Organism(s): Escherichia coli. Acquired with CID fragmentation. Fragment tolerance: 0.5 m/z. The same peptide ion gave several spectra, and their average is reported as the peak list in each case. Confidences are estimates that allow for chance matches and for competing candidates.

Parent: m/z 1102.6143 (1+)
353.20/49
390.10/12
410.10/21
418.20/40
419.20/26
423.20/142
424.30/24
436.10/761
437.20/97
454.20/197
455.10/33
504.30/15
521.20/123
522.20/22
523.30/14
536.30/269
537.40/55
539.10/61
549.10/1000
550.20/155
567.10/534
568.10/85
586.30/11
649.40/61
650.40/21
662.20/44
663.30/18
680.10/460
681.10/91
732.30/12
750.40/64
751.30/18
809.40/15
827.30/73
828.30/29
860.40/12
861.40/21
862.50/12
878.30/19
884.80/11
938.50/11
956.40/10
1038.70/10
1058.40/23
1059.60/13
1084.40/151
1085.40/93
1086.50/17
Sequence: Q[Gln->pyro-Glu]LQTILFEK, probability 0.99
Calculated monoisotopic mass: 1101.6070 Da; Source protein: DNA polymerase I (polA, P00582); Protein's organism: Escherichia coli; Residues the ladder does not order: Q1-Q3, F7-K9
Peaks accounted for:
423.20 y3
536.30 y4
649.40 y5
750.40 y6
454.20 b4
567.10 b5
436.10 b4-H2O
549.10 b5-H2O
424.30 y3 M+1
437.20 b4-H2O M+1
455.10 b4 M+1
537.40 y4 M+1
550.20 b5-H2O M+1
568.10 b5 M+1
650.40 y5 M+1
751.30 y6 M+1